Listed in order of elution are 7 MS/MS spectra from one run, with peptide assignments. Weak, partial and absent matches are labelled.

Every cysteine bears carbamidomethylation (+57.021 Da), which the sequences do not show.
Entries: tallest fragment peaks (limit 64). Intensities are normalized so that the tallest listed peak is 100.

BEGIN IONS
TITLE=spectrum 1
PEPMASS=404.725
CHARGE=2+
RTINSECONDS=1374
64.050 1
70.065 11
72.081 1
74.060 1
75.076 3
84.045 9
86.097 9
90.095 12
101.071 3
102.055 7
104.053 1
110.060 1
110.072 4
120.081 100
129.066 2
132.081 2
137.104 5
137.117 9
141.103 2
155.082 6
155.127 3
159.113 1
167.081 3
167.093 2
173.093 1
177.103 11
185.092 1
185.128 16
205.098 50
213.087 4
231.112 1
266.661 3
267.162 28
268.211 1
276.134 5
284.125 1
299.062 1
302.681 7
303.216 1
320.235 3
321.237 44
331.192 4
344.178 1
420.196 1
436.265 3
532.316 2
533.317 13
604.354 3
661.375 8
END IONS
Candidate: FGAPDK(+8.01)R(+10.01)
ID confidence: 99%
Share of listed intensity explained: 76% | Source protein: Protein PRRC2A (PRRC2A, P48634)
Ion assignments:
imm(P) 70.065
int(GA-CO) 101.071
imm(F) 120.081
int(GA) 129.066
a2 177.103
int(PD-CO) 185.092
y1 185.128
b2 205.098
int(PD) 213.087
y4++ 267.162
b3 276.134
int(APD) 284.125
y5++ 302.681
y2 321.237
y6++ 331.192
y3 436.265
y4 533.317
y5 604.354
y6 661.375

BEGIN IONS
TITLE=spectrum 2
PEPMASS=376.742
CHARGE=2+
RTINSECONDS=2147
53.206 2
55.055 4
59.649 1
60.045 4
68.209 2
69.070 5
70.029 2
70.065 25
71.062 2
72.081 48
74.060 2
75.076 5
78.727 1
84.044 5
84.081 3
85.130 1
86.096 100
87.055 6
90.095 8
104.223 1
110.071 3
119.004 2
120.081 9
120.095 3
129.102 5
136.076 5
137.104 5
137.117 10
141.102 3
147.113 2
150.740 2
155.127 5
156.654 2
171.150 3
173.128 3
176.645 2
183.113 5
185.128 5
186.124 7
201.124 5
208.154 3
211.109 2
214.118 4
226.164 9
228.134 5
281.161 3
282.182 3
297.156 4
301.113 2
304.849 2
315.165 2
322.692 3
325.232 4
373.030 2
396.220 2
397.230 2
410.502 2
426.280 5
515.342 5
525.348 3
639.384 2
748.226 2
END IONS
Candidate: INVTVAK(+8.01)
ID confidence: 90%
Share of listed intensity explained: 62% | Source protein: RNA-binding protein 28 (RBM28, Q9NW13)
Ion assignments:
imm(V) 72.081
imm(T) 74.060
imm(L/I) 86.096
imm(N) 87.055
y1-H2O 137.117
y1 155.127
int(VT-CO) 173.128
int(VT-H2O) 183.113
int(NV-CO) 186.124
int(VT) 201.124
y2-H2O 208.154
b2-NH3 211.109
int(NV) 214.118
y2 226.164
b2 228.134
int(NVT-H2O) 297.156
int(NVT) 315.165
y3 325.232
y4 426.280
y5 525.348
y6 639.384

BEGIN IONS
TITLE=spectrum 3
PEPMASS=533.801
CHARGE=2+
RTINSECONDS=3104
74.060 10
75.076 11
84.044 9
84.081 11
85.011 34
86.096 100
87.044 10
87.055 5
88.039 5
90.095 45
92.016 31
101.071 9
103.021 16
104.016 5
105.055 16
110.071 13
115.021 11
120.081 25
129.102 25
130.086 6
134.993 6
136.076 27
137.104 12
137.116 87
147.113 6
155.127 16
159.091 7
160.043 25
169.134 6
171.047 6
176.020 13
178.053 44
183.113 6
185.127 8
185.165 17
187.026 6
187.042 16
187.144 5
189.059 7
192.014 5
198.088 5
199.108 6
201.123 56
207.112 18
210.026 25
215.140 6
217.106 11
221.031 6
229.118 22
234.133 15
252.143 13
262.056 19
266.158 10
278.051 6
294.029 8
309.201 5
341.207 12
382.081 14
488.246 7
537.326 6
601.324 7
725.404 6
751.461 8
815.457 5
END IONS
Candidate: DK(+8.01)TIIM(+15.99)WK(+8.01)
ID confidence: 75%
Lower-ranked matches: none of these, probability 25%
Ion assignments:
imm(T) 74.060
imm(L/I) 86.096
a1 88.039
y1-H2O 137.116
y1 155.127
imm(W) 159.091
b2-H2O 234.133
b2 252.143
y2 341.207
y3 488.246
y4-CH4SO 537.326
y4 601.324
y6-CH4SO 751.461
y6 815.457

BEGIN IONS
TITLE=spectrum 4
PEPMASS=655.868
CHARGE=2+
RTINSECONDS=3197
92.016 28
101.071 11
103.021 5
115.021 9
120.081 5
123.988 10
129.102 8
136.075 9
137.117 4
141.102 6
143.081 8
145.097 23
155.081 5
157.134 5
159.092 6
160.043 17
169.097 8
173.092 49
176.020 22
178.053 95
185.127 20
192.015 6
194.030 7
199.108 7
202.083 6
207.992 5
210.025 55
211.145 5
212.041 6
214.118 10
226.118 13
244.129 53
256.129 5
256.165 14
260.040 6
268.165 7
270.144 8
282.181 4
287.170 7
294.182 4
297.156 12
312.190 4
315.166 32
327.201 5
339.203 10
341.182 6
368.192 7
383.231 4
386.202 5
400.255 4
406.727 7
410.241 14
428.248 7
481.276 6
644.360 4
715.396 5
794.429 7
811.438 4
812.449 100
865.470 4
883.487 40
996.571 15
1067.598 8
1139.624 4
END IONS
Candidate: TAAALAPASLTSAR(+10.01)
ID confidence: 99%
Share of listed intensity explained: 55% | Source protein: Serine/arginine repetitive matrix protein 2 (SRRM2, Q9UQ35)
Ion assignments:
int(AP-CO) 141.102
int(AA) 143.081
a2 145.097
b2-H2O 155.081
int(AP) 169.097
b2 173.092
y1 185.127
int(AAA) 214.118
b3-H2O 226.118
b3 244.129
int(PAS) 256.129
y2 256.165
int(LAP) 282.181
a4 287.170
b4-H2O 297.156
b4 315.166
int(AAAL) 327.201
a5 400.255
y8++ 406.727
b5-H2O 410.241
b5 428.248
b6-H2O 481.276
y6 644.360
y7 715.396
y8 812.449
y9-H2O 865.470
y9 883.487
y10 996.571
y11 1067.598

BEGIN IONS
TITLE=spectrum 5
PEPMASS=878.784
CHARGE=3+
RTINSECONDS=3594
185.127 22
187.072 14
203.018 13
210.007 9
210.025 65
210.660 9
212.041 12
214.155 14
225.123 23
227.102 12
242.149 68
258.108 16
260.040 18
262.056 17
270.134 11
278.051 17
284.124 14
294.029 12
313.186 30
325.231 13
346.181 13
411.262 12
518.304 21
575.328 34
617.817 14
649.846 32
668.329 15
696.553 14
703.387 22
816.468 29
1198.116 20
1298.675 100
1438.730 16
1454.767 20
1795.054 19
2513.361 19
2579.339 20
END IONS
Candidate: IQAGEIGEMK(+8.01)DGVPEGAQLQGPVHR(+10.01)
ID confidence: 90%
Share of listed intensity explained: 57% | Source protein: Y-box-binding protein 3 (YBX3, P16989)
Ion assignments:
y1 185.127
int(GE) 187.072
a2 214.155
b2-NH3 225.123
int(PE) 227.102
b2 242.149
int(AGE) 258.108
int(PEG) 284.124
b3 313.186
y4 518.304
y5 575.328
y12++ 649.846
y6 703.387
y7 816.468
y12 1298.675
y14 1454.767

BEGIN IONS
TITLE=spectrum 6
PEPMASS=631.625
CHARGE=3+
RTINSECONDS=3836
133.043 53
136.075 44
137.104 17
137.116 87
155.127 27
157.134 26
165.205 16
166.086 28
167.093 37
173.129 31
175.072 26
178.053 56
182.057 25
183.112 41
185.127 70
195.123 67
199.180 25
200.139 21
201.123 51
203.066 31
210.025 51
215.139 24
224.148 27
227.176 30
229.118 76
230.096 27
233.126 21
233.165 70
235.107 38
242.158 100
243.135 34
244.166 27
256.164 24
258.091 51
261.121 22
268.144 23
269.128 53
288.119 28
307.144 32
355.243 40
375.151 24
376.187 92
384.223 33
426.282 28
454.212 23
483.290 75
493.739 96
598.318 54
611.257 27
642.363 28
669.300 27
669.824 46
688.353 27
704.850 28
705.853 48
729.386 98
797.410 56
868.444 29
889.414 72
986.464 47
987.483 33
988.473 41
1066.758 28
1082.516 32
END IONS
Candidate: LDFIESDSPCSSEALSK(+8.01)
ID confidence: 99%
Share of listed intensity explained: 35% | Source protein: Eukaryotic translation initiation factor 4 gamma 3 (EIF4G3, O43432)
Ion assignments:
imm(C(cam)) 133.043
y1-H2O 137.116
y1 155.127
a2 201.123
y2-H2O 224.148
b2 229.118
y2 242.158
int(SEA) 288.119
y3 355.243
int(SSEA) 375.151
b3 376.187
y4 426.282
y9++ 493.739
y7 729.386
y8 889.414
y9 986.464

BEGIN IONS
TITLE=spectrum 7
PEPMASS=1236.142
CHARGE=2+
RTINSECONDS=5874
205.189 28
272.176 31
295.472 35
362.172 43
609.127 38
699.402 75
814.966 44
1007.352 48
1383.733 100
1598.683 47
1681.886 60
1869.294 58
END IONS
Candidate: VFDWIEANLSEQQIVSNTLVR(+10.01)
ID confidence: 60%
Lower-ranked matches: none of these, probability 40%
Ion assignments:
b3 362.172
y6 699.402
y12 1383.733
y15 1681.886

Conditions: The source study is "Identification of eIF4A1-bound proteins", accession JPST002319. This one is from Homo sapiens. The study identifies proteins bound to the translation initiation factor eIF4A1 in HEK293 cells. Lysates from unlabelled naive cells and heavy-labelled cells expressing SBP-tagged eIF4A1 were subjected to streptavidin pulldown and pooled for a single SILAC LC-MS/MS analysis. SILAC labelling (light naive, heavy SBP-eIF4A1); streptavidin pulldown from lysates; pulldowns pooled; LC-MS/MS on Q Exactive. The sample: strain: HEK293; material: cells; extract: streptavidin pulldown; silac mix: light naive cells vs heavy SBP-tagged eIF4A1-expressing cells. Proteolysis: trypsin. The experiment used Q Exactive as its mass spectrometer.